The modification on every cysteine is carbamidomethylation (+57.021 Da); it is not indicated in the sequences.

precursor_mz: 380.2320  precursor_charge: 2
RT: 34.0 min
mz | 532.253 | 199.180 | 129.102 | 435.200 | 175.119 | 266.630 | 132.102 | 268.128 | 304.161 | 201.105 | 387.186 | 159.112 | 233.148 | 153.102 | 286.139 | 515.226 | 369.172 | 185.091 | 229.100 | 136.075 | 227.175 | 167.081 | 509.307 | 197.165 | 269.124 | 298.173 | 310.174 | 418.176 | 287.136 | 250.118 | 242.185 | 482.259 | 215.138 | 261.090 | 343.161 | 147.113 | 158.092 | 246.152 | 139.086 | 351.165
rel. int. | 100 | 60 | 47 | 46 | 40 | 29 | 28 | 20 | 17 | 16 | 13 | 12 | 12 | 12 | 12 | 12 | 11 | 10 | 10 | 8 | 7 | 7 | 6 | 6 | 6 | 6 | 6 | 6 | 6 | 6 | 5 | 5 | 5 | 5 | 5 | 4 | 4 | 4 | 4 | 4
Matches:
1. KLPSTTL, probability 90%
Calculated mass: 758.4538 Da | Error: -5.7 ppm | Explained intensity: 9% | Cleavages seen: 3 of 6 | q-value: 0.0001 | From protein: Ribosomal protein S6 kinase alpha-1 (Rps6ka1, P18653) | Organism: Mus musculus | Measured neutral mass: 758.449 Da
Assigned peaks:
ion	m/z
y1	132.102
y2	233.148
b5-H2O	509.307
b2	242.185
y2-H2O	215.138

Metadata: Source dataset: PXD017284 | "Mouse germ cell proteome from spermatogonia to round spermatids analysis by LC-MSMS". The sample was taken from Mus musculus. Experimental condition: material: male germ cells; fraction: fraction 3. The peptides come from proteins digested with trypsin. Acquisition: HCD on Q Exactive HF.